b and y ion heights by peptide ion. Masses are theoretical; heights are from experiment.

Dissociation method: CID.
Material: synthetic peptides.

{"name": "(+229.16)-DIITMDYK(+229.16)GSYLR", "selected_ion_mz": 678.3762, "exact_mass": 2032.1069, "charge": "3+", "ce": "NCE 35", "mz": [345.1971, 451.2664, 458.2812, 476.7925, 538.2984, 558.3242, 571.3653, 595.3198, 615.8376, 719.9044, 731.8817, 748.4152, 788.4238, 791.9312, 803.4534, 844.9658, 873.4628, 918.4804, 930.0049, 952.5778, 1081.5437, 1115.6411], "ab": [10, 1, 7, 2, 1, 100, 9, 4, 3, 9, 7, 3, 9, 10, 2, 16, 16, 38, 14, 2, 1, 1], "annotation": ["b1", "y3", "b2", "y6++", "y4", "y7++", "b3", "y5", "y8++", "b8++", "y10++", "b9++", "y11++", "b10++", "b5", "y12++", "b11++", "b6", "b12++", "y6", "b7", "y7"]}

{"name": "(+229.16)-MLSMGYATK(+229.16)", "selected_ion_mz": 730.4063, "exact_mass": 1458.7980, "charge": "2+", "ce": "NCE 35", "mz": [361.2107, 376.2757, 474.2948, 477.3234, 548.3605, 561.3268, 692.3672, 711.4238, 749.3887, 768.4453, 899.4858, 912.4521, 983.4892, 986.5178, 1084.5369, 1099.6019], "ab": [68, 39, 50, 41, 49, 61, 36, 30, 35, 93, 52, 46, 38, 100, 18, 66], "annotation": ["b1", "y1", "b2", "y2", "y3", "b3", "b4", "y4", "b5", "y5", "y6", "b6", "b7", "y7", "b8", "y8"]}

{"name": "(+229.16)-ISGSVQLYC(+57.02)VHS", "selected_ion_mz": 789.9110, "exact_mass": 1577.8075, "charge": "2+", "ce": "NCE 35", "mz": [243.1088, 342.1772, 343.2543, 430.2863, 487.3078, 502.2079, 503.2448, 574.3398, 575.2715, 665.2712, 673.4082, 737.3897, 778.3552, 801.4668, 906.4138, 914.5508, 1005.4822, 1077.6141, 1149.5358, 1236.5677, 1237.6448, 1336.7133], "ab": [10, 5, 7, 3, 2, 11, 3, 11, 3, 12, 17, 100, 5, 32, 3, 38, 2, 33, 2, 6, 27, 50], "annotation": ["y2", "y3", "b1", "b2", "b3", "y4", "y8++", "b4", "y10++", "y5", "b5", "b11++", "y6", "b6", "y7", "b7", "y8", "b8", "y10", "y11", "b9", "b10"]}

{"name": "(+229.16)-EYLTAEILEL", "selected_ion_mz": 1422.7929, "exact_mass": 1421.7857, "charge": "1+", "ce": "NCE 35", "mz": [522.2761, 635.3602, 736.4079, 807.4450, 936.4876, 1049.5717, 1162.6558, 1291.6982], "ab": [7, 11, 16, 18, 81, 100, 81, 99], "annotation": ["b2", "b3", "b4", "b5", "b6", "b7", "b8", "b9"]}

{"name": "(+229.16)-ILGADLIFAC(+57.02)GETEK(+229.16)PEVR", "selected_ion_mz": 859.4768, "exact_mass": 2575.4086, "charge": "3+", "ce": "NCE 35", "mz": [274.1874, 343.2543, 403.2299, 429.2740, 456.3383, 493.7953, 500.2827, 513.3598, 544.3191, 584.3969, 608.8404, 637.3511, 699.4238, 717.3665, 752.8850, 812.5079, 826.4192, 882.9612, 925.5920, 939.5032, 986.5832, 997.0167, 1032.5353, 1039.0739, 1061.0460, 1072.6604, 1087.6309, 1117.5880, 1143.6975, 1152.1215, 1201.6558, 1216.6735, 1273.6949, 1303.7281, 1360.7496, 1433.7256, 1489.7922, 1504.7627, 1590.8398, 1651.8312, 1719.8824, 1764.9152], "ab": [32, 28, 1, 36, 21, 3, 37, 11, 31, 18, 3, 15, 100, 21, 16, 70, 2, 11, 69, 55, 10, 18, 5, 53, 36, 25, 24, 55, 28, 71, 46, 7, 19, 7, 4, 17, 12, 16, 3, 19, 18, 2], "annotation": ["y2", "b1", "y3", "y5++", "b2", "y6++", "y4", "b3", "y7++", "b4", "y8++", "y9++", "b5", "y10++", "y11++", "b6", "y12++", "y13++", "b7", "y14++", "y6", "y15++", "y16++", "b15++", "y17++", "b8", "y7", "y18++", "b9", "b17++", "b18++", "y8", "y9", "b10", "b11", "y10", "b12", "y11", "b13", "y12", "b14", "y13"]}

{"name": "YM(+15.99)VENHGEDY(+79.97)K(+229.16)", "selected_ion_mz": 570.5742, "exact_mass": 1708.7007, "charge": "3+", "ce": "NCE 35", "mz": [311.1060, 367.6698, 376.2757, 410.1744, 460.7018, 488.6951, 529.2313, 539.2170, 546.2086, 586.2527, 619.3054, 650.7740, 667.7234, 700.3083, 734.3323, 773.8260, 790.3188, 920.3964], "ab": [9, 4, 7, 3, 3, 3, 7, 24, 5, 8, 6, 7, 1, 100, 6, 11, 1, 3], "annotation": ["b2", "y3++", "y1", "b3", "y5++", "b8++", "y6++", "b4", "b9++", "y7++", "y2", "y8++", "b10++", "y9++", "y3", "y10++", "b6", "y5"]}

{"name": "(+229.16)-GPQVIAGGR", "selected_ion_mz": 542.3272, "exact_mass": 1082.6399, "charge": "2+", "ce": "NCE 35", "mz": [175.1190, 232.1404, 237.1452, 286.6794, 287.1917, 289.1619, 360.1990, 384.2444, 399.2350, 473.2831, 512.3030, 572.3515, 611.3714, 700.4100, 724.4555, 795.4926, 797.4628, 852.5141, 909.5355], "ab": [39, 3, 1, 4, 37, 14, 22, 5, 5, 33, 49, 17, 100, 8, 81, 70, 72, 22, 51], "annotation": ["y1", "y2", "y5++", "y6++", "b1", "y3", "y4", "b2", "y8++", "y5", "b3", "y6", "b4", "y7", "b5", "b6", "y8", "b7", "b8"]}

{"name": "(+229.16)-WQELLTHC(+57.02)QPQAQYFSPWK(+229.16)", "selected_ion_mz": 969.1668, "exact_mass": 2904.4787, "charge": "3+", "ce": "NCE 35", "mz": [376.2757, 416.2495, 544.3081, 562.3550, 569.3163, 649.3317, 659.4078, 673.3507, 692.3666, 713.3610, 740.8929, 746.4398, 761.8873, 786.4348, 804.9222, 825.9166, 861.4352, 884.9376, 893.5082, 899.5188, 925.4645, 953.4670, 1000.5665, 1003.9908, 1006.9962, 1056.5715, 1060.5328, 1080.5304, 1117.0750, 1124.0464, 1137.6254, 1172.5728, 1181.5962, 1184.6301, 1245.6255, 1255.6672, 1265.6124, 1297.6560, 1383.7258, 1425.7146, 1480.7786, 1608.8372, 1650.8259, 1721.8630, 1768.8678], "ab": [20, 4, 5, 9, 9, 19, 100, 20, 1, 63, 21, 80, 3, 25, 4, 37, 64, 2, 71, 39, 88, 4, 42, 13, 46, 67, 5, 69, 11, 48, 21, 3, 3, 34, 3, 31, 10, 13, 5, 51, 67, 4, 2, 2, 4], "annotation": ["y1", "b1", "b2", "y2", "b7++", "b8++", "y3", "b3", "y9++", "b9++", "y10++", "y4", "b10++", "b4", "y11++", "b11++", "b12++", "y12++", "y5", "b5", "b13++", "y13++", "b6", "y14++", "b14++", "y6", "y15++", "b15++", "y16++", "b16++", "b7", "b17++", "y17++", "y7", "y18++", "y8", "b18++", "b8", "y9", "b9", "y10", "y11", "b11", "b12", "y12"]}